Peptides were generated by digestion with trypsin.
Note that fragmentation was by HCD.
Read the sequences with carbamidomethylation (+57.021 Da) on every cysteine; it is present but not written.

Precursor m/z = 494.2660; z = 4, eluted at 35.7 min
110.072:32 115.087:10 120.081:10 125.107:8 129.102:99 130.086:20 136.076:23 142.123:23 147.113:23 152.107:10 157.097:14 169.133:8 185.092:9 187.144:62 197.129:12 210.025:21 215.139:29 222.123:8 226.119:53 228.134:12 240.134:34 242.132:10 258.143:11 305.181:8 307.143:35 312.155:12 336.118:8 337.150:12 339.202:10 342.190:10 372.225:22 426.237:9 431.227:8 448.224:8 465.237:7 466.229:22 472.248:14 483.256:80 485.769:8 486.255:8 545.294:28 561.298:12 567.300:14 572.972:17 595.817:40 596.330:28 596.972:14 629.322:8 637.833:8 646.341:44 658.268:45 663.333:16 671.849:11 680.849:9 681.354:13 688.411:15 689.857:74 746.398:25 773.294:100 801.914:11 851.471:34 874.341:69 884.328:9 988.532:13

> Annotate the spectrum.
* 147.113 = y1
* 305.181 = y3
* 688.411 = y6
* 851.471 = y7
* 426.237 = y7(2+)
* 988.532 = y8
* 545.294 = y9(2+)
* 595.817 = y10(2+)
* 646.341 = y11(2+)
* 431.227 = y11(3+)
* 689.857 = y12(2+)
* 746.398 = y13(2+)
* 572.972 = y15(3+)
* 258.143 = b2
* 483.256 = b4
* 242.132 = b4(2+)
* 342.190 = b6(2+)
* 129.102 = y1-H2O
* 130.086 = y1-NH3
* 485.769 = y8-H2O(2+)
* 486.255 = y8-NH3(2+)
* 637.833 = y11-NH3(2+)
* 680.849 = y12-H2O(2+)
* 801.914 = y14-NH3(2+)
* 240.134 = b2-H2O
* 466.229 = b4-NH3
* 226.119 = int PQ
* 339.202 = int PQI
* 110.072 = imm H
* 136.076 = imm Y
* 681.354 = y12-H2O(2+) 13C

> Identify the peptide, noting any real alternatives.
* KEPQISTTTHYNRIGTK (confidence 99%)

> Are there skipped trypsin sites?
Cleavage was missed after K1 and R13, for a total of 2.

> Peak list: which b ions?
b2, b4 and b6.

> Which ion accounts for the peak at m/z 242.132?
The identity of the m/z 242.132 peak is b4(2+): the first 4 residues (KEPQ), charge 2+.